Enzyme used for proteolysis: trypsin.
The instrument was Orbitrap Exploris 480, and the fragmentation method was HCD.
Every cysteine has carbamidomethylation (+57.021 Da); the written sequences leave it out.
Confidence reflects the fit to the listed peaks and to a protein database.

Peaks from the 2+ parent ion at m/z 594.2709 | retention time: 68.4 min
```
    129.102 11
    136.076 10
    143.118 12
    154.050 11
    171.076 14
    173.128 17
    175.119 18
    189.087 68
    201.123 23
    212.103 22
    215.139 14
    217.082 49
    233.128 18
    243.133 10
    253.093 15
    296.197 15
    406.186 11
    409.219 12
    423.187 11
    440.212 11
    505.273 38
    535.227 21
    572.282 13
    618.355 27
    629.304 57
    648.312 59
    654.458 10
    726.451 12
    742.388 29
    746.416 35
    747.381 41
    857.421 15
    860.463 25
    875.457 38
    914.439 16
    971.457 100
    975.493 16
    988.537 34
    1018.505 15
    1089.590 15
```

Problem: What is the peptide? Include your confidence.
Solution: SEGGDLGYFSR (confidence 0.99)

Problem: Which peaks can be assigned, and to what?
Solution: {"y1": 175.119, "y3": 409.219, "y4": 572.282, "y5": 629.304, "y6": 742.388, "y7": 857.421, "y8": 914.439, "y9": 971.457, "b2": 217.082, "a2": 189.087, "immonium Y": 136.076}
Likely co-fragmented peptide: NPDLVIEACR, charge 2, m/z 593.80; its peaks: b2 212.103, y3 406.186, b4 440.212, y4 535.227, y5 648.312, y6 747.381, y7 860.463, y8 975.493